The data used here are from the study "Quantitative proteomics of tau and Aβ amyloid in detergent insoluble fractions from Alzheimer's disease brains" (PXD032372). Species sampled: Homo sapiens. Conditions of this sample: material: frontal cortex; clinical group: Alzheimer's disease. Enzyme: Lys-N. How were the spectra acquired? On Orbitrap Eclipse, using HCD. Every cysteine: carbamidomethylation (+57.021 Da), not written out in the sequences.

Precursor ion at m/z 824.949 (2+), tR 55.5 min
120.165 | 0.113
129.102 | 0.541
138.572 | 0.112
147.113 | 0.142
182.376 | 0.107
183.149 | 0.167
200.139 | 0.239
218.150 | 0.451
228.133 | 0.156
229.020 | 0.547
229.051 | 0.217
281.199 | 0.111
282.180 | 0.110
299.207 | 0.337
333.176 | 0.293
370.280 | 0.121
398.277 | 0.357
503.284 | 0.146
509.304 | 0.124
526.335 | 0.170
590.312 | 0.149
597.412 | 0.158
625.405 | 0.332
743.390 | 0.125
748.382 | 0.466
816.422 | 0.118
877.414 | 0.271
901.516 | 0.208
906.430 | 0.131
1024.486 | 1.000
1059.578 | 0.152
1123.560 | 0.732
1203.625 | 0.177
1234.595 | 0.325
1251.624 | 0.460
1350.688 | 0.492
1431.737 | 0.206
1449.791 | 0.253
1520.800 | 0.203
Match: KAVVQVFEGTSGIDAK
Certainty: 99%
Next best: none close
Mods: none
Elemental formula: C73H121N19O24
Theoretical neutral mass: 1647.8832 Da
Intensity explained: 83%
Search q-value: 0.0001
Species: Homo sapiens
Order not fixed by the main ion series: G9-T10
Ion assignments: y1-H2O = 129.102; y1 = 147.113; b2 = 200.139; y2 = 218.150; int VQ = 228.133; b3-H2O = 281.199; b3-NH3 = 282.180; b3 = 299.207; y3 = 333.176; a4 = 370.280; b4 = 398.277; y5 = 503.284; b5-NH3 = 509.304; b5 = 526.335; y6 = 590.312; b6 = 625.405; b15-NH3 2+ = 743.390; y8 = 748.382; p-NH3 2+ = 816.422; y9 = 877.414; b8 = 901.516; y10 = 1024.486; b10 = 1059.578; y11 = 1123.560; b12 = 1203.625; y12-NH3 = 1234.595; y12 = 1251.624; y13 = 1350.688; b14 = 1431.737; y15 = 1520.800